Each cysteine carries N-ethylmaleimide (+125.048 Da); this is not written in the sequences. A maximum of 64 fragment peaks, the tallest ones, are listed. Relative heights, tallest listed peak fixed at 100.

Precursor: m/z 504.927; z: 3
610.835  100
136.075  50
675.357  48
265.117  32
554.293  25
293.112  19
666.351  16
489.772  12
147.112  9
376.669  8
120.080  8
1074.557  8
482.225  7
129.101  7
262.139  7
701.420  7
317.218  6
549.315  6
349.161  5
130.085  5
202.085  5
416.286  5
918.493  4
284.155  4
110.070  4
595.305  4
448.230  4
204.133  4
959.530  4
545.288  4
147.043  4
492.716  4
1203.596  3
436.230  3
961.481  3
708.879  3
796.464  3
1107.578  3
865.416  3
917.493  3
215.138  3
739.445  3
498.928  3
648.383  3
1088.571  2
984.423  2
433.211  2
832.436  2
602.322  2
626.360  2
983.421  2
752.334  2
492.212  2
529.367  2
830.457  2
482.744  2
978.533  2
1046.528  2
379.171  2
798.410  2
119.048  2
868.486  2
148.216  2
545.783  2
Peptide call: YEIENRLLGYDK 99%
Modified residues: none | Elemental formula: C68H105N17O22 | Explained intensity: 70%
Fragment annotation:
129.101: y1-H2O
130.085: y1-NH3
136.075: imm. Y
147.112: y1
262.139: y2
265.117: a2
293.112: b2
482.225: y4
489.772: y8(2+)
498.928: parent-H2O(3+)
545.288: y9-H2O(2+)
545.783: y9-NH3(2+)
554.293: y9(2+)
595.305: y5
602.322: y10-NH3(2+)
610.835: y10(2+)
666.351: y11-H2O(2+)
675.357: y11(2+)
978.533: y8
1088.571: b9
1107.578: y9

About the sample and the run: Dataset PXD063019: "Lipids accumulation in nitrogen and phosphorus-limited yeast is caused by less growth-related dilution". Species listed for the study: Yarrowia lipolytica and Rhodotorula toruloides. Recorded for this sample: strain: IFO0880; material: cells; method: label-free data-dependent acquisition, Orbitrap Fusion Lumos. enzyme=trypsin. Fragmentation technique: HCD.